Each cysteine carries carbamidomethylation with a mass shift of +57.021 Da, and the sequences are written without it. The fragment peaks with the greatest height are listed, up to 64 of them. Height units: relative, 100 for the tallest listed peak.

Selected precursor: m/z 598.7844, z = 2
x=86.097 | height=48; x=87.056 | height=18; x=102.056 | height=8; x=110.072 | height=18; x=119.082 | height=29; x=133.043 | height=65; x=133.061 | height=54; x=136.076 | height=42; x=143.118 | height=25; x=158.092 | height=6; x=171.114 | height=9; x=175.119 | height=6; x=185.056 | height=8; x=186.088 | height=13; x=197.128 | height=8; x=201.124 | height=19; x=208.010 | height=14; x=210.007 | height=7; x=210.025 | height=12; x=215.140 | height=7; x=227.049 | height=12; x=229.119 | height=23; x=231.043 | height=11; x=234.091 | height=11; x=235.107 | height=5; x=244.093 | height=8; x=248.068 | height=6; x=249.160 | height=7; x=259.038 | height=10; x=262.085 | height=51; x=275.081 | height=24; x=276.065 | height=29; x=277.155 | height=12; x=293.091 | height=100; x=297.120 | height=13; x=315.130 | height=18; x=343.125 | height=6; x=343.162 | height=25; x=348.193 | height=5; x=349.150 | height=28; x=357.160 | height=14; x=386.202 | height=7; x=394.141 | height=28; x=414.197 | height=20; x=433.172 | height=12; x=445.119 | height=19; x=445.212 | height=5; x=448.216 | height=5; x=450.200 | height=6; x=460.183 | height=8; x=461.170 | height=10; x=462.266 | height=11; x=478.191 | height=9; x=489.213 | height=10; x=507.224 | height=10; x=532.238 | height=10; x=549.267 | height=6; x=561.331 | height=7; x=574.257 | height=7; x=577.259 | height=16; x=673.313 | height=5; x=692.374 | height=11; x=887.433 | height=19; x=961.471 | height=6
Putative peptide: VENAYILTCN (very strong)
Modified residues: only the fixed ones | Elemental formula: C51H81N13O18S | Matched intensity: 58% | Cleavages seen: 8 of 9 | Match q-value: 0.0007 | Protein match: T-complex protein 1 subunit zeta (Cct6a, P80317) | Taxon: Mus musculus | Peptide ends: one end was not made by the enzyme
What each peak is:
ion	m/z
L/I immonium	86.10
N immonium	87.06
E immonium	102.06
C(cam) immonium	133.04
y1+	133.06
Y immonium	136.08
a2+	201.12
b2+	229.12
y2-H2O+	275.08
y2-NH3+	276.07
y2+	293.09
internal-ENA-H2O	297.12
internal-ENA	315.13
b3+	343.16
internal-AYI	348.19
internal-NAY	349.15
a4+	386.20
y3+	394.14
b4+	414.20
internal-ENAY	478.19
y4-H2O+	489.21
y4+	507.22
a5+	549.27
b5+	577.26
b6-NH3+	673.31

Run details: Sample source (organism): Mus musculus. The sample: material: testis; genotype: wild type; extract: PDCD5 immunoprecipitate. The protease here was trypsin. MS used: Q Exactive Plus. Multiply charged fragments may be listed at their singly charged m/z, since the data were charge-deconvoluted.